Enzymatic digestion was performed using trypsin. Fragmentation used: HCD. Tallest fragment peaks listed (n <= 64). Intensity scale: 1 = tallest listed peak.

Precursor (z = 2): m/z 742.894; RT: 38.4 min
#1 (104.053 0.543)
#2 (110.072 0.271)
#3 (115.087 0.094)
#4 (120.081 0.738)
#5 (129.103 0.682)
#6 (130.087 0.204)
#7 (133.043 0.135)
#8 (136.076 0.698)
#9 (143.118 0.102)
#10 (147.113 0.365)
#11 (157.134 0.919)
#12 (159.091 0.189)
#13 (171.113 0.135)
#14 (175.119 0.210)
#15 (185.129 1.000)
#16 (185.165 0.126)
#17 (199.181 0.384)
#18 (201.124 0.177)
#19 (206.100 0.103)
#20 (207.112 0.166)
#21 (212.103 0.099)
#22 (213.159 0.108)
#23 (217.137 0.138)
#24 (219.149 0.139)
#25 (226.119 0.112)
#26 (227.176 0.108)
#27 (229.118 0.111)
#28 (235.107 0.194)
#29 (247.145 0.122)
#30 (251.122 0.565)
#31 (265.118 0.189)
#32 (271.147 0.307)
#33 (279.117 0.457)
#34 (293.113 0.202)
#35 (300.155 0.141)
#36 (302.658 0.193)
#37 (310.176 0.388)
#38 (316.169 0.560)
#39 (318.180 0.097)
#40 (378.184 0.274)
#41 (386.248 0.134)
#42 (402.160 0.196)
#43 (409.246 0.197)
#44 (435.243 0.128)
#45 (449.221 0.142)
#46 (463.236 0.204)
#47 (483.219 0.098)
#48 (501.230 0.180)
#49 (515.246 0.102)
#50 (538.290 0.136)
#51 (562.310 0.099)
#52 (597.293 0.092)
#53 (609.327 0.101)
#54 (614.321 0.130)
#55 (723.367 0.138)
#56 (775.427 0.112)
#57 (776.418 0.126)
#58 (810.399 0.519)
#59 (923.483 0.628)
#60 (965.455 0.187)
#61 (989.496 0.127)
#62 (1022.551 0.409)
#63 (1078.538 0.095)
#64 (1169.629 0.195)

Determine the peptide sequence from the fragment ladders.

Precursor m/z 742.894, charge 2+, neutral mass 1483.773 Da.

Starting from water plus a proton (19.018), the y series reads from the C-terminus:
y1 147.113: +128.095 = K
y2 310.176: +163.063 = Y
y3 409.246: +99.070 = V
y4 538.290: +129.044 = E
y5 609.327: +71.037 = A
y6 723.367: +114.040 = N
y7 810.399: +87.032 = S
y8 923.483: +113.084 = L/I
y9 1022.551: +99.068 = V
y10 1169.629: +147.078 = F
Subtract the last y ion from the whole peptide (MH+): 315.15 = an unread stretch

b series, N-terminal end first, starting from the mass of a proton (1.007):
b2 185.129: +184.122 = a gap that fits A + L/I (order open)
b3 316.169: +131.040 = M
b4 463.236: +147.067 = F
b5 562.310: +99.074 = V

Putting the steps together: (184.122 Da)MFVLSNAEVYK. This is not a full sequence. L stands for leucine or isoleucine, which have the same mass.

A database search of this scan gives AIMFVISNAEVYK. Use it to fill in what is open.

AI weighs 184.121, for the gap of 184.122.
Calculated mass 1483.774 Da; observed 1483.773 Da.

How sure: very high
Marked peaks: 185.129 = b2 | 157.134 = a2 | 120.081 = imm. F | 136.076 = imm. Y | 129.103 = y1-H2O | 923.483 = y8 | 251.122 = internal MF-CO | 316.169 = b3 | 104.053 = imm. M | 810.399 = y7 | 279.117 = internal MF | 1022.551 = y9 | 310.176 = y2 | 147.113 = y1 | 378.184 = internal MFV | 130.087 = y1-NH3 | 463.236 = b4 | 409.246 = y3 | 402.160 = internal SNAE | 1169.629 = y10 | 201.124 = internal IS | 300.155 = internal AEV | 219.149 = internal FV-CO | 723.367 = y6 | 538.290 = y4 | 435.243 = a4 | 185.165 = internal VI-CO | 247.145 = internal FV | 229.118 = internal EV | 213.159 = internal VI | 609.327 = y5 | 562.310 = b5